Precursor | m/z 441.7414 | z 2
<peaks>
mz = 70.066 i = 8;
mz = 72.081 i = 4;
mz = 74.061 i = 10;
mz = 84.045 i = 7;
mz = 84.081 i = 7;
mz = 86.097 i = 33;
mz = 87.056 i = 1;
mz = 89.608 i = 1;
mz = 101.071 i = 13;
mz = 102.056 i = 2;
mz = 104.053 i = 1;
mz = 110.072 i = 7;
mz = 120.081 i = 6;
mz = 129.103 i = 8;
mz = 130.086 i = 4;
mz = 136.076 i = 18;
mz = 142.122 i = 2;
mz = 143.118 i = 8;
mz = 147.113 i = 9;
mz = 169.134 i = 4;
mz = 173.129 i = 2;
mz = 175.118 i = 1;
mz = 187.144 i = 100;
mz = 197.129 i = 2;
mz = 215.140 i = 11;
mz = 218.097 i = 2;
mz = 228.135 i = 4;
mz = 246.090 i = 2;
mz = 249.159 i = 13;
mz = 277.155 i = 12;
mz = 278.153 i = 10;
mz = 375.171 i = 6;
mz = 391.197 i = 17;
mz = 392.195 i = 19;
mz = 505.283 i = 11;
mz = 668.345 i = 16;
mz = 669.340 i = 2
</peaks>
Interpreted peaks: y1+ (147.11); y2+ (278.15); y3+ (392.20); y4+ (505.28); y5+ (668.35); b2+ (215.14); y1-H2O+ (129.10); y1-NH3+ (130.09); y3-NH3+ (375.17); b2-H2O+ (197.13); a1+ (74.06); a2+ (187.14); internal NM-CO (218.10); internal IN (228.14); internal NM (246.09); internal LY-CO (249.16); internal LY (277.16); internal YIN (391.20); immonium K-NH3 (84.08); immonium L/I (86.10); immonium N (87.06); immonium M (104.05); immonium Y (136.08)
Best match: TLYINMK, probability 99%
Modifications: none
Molecular formula: C40H67N9O11S
Calculated monoisotopic mass: 881.4681 Da
Precursor mass error: +0.2 ppm
Intensity explained: 82%
Bond coverage: 5 of 6
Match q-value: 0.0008
Neutral mass: 881.468 Da

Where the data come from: Biological source: Dreissena polymorpha. Protease: trypsin. Tandem mass spectra were obtained on Q Exactive HF.